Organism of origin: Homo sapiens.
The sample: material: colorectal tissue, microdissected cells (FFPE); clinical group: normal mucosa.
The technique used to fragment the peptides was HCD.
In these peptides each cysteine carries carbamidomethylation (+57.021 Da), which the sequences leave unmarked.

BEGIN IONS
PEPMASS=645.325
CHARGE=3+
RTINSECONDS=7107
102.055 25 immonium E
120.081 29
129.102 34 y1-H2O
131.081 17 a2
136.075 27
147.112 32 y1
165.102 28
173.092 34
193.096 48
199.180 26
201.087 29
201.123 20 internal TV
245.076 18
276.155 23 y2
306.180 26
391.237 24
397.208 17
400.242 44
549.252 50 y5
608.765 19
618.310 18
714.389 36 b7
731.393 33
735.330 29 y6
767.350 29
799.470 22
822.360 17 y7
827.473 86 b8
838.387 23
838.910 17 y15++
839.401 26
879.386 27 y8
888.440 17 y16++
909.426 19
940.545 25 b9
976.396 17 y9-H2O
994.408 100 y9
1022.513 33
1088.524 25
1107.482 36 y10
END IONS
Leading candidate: GTVVRNSLLN(+0.98)GSWGSEEK (0.99)
Calculated mass: 1932.9541 Da
Backbone bonds with an ion: 11 of 17
Residues the ladder does not order: G1-T2, V4-S7, G14-E16